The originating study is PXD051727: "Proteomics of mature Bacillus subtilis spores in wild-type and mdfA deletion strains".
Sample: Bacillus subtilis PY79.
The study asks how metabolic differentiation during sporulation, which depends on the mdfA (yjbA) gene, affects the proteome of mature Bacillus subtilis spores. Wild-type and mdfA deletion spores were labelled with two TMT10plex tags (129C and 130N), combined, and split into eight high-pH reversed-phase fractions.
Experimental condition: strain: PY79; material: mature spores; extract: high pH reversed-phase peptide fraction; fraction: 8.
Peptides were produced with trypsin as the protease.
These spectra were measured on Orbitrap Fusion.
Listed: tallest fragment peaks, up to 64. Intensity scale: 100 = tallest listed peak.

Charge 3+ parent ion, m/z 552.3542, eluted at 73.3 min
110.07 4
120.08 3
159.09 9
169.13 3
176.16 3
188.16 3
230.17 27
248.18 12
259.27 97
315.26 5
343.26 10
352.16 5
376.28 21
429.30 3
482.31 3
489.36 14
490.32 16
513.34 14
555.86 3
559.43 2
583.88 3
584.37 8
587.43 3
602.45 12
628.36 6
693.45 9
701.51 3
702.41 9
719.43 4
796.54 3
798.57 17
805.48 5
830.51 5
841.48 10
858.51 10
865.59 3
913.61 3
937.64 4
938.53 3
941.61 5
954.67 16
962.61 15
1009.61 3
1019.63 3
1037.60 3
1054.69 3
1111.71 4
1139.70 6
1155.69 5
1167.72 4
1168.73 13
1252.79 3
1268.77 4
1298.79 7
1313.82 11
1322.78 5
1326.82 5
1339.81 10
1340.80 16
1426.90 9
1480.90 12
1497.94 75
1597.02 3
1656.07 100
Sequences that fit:
1. (tmt)-K(tmt)LFN(deam)GFIK(tmt), 0.75
Fragment assignments: 230.17 intact tag | 376.28 y1+ | 962.61 b4+ | 489.36 y2+ | 693.45 y4+ | 587.43 b1+ | 1019.63 b5+ | 120.08 imm F | 559.43 a1+